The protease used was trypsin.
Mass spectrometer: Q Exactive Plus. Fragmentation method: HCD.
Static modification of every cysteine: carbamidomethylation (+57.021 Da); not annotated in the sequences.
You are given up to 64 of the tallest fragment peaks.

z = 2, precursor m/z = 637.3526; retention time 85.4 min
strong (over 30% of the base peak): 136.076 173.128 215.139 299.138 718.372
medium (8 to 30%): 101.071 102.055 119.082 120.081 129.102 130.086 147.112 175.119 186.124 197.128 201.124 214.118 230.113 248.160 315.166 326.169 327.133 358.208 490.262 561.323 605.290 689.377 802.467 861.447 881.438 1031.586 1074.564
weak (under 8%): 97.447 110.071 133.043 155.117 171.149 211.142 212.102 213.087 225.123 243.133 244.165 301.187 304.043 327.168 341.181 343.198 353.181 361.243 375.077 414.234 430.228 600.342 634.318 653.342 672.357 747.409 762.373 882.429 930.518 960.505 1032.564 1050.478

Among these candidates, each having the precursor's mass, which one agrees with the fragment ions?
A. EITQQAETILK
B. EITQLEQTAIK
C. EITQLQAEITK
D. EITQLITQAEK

C (EITQLQAEITK).

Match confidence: 99%
Peak labels: 101.071 -> immonium Q | 102.055 -> a1 | 129.102 -> y1-H2O | 130.086 -> y1-NH3 | 147.112 -> y1 | 215.139 -> a2 | 225.123 -> b2-H2O | 243.133 -> b2 | 248.160 -> y2 | 326.169 -> b3-H2O | 343.198 -> internal-ITQ | 361.243 -> y3 | 561.323 -> y5 | 672.357 -> y6-NH3 | 689.377 -> y6 | 802.467 -> y7 | 930.518 -> y8 | 1031.586 -> y9